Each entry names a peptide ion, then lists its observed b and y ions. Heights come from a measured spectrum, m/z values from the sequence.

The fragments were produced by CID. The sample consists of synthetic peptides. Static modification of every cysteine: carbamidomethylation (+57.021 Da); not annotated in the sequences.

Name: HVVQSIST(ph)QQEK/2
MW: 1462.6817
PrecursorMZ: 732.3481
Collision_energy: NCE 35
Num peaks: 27
237.135 48 b2
276.155 4 y2
332.692 3 b6^2
336.203 21 b3
404.214 9 y3
464.262 30 b4
466.716 5 b8^2
500.721 2 y8^2
532.273 39 y4
551.294 17 b5
564.750 8 y9^2
614.284 3 y10^2
659.295 14 b11^2
663.819 3 y11^2
664.378 48 b6
713.287 16 y5
751.410 14 b7
800.319 36 y6
913.403 19 y7
932.424 2 b8
1000.435 37 y8
1060.482 5 b9
1128.493 2 y9
1188.541 8 b10
1227.562 100 y10
1317.583 14 b11
1326.630 9 y11

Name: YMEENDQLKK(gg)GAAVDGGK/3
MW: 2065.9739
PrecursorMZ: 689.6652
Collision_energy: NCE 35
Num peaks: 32
261.156 14 y3
295.111 15 b2
376.183 4 y4
424.154 6 b3
458.746 9 y9^2
475.251 5 y5
522.793 14 y10^2
546.288 12 y6
553.196 4 b4
579.336 8 y11^2
617.325 10 y7
643.365 9 y12^2
667.239 4 b5
674.347 21 y8
697.324 3 b10^2
700.878 6 y13^2
725.835 6 b11^2
757.900 20 y14^2
761.354 10 b12^2
782.266 6 b6
796.872 5 b13^2
822.421 27 y15^2
846.406 5 b14^2
886.942 100 y16^2
903.920 10 b15^2
910.325 2 b7
916.485 7 y9
932.431 1 b16^2
952.463 16 y17^2
1023.409 4 b8
1044.580 1 y10
1151.504 2 b9

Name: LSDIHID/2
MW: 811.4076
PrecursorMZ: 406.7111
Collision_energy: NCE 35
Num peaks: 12
134.045 3 y1
201.123 36 b2
247.129 5 y2
249.140 2 y4^2
316.150 8 b3
340.192 14 b6^2
384.188 10 y3
497.272 15 y4
566.293 8 b5
612.299 100 y5
679.377 9 b6
699.331 56 y6

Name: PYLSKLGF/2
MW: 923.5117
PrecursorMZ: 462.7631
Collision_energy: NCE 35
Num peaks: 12
166.086 4 y1
223.108 3 y2
261.123 42 b2
336.192 2 y3
374.207 12 b3
380.224 2 b7^2
551.319 35 y5
589.334 2 b5
664.403 100 y6
702.419 3 b6
759.440 3 b7
827.466 20 y7

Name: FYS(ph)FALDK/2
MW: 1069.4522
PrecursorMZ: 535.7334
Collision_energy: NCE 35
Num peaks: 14
262.140 17 y2
311.139 49 b2
375.224 17 y3
380.667 12 y6^2
446.261 21 y4
462.199 5 y7^2
478.137 21 b3
593.329 28 y5
625.206 1 b4
696.243 3 b5
760.328 100 y6
809.327 2 b6
923.391 12 y7
924.354 12 b7

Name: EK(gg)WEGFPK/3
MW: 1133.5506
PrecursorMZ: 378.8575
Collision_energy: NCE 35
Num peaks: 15
147.113 3 y1
186.598 5 b2^2
224.631 4 y4^2
244.166 17 y2
279.637 1 b3^2
289.153 8 y5^2
344.158 5 b4^2
372.188 6 b2
391.234 9 y3
446.203 2 b6^2
448.255 100 y4
503.261 3 y7^2
558.267 2 b3
577.298 14 y5
763.377 1 y6